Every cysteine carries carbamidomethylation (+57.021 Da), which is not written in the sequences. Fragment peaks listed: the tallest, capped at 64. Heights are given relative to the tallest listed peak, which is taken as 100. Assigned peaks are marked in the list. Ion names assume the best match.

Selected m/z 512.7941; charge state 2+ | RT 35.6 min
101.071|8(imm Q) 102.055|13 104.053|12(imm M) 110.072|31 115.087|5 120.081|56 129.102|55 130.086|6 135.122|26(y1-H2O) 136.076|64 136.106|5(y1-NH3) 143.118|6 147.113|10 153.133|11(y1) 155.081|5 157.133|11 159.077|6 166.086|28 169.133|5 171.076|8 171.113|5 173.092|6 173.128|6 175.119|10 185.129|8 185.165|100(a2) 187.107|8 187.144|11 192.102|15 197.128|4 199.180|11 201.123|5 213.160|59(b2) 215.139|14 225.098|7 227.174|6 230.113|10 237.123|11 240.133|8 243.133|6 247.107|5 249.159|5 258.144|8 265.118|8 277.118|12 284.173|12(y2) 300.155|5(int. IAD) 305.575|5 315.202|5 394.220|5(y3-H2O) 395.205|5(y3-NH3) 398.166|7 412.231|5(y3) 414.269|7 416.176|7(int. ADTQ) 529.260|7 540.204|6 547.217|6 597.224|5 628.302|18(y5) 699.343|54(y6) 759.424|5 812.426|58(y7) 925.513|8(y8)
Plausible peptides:
1. VLIADTQMK(+6.02), 0.99
Elemental formula: C38[13C]6H79N11O14S | Calculated mass: 1023.5730 Da | Precursor mass error: +0.6 ppm | Taxon: Mus musculus | Neutral mass: 1023.574 Da

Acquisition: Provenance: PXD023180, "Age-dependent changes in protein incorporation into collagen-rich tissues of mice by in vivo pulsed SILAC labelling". Sample organism: Mus musculus. Recorded for this sample: treatment: pulsed SILAC heavy lysine diet. Digested with trypsin. The experiment used HCD for fragmentation.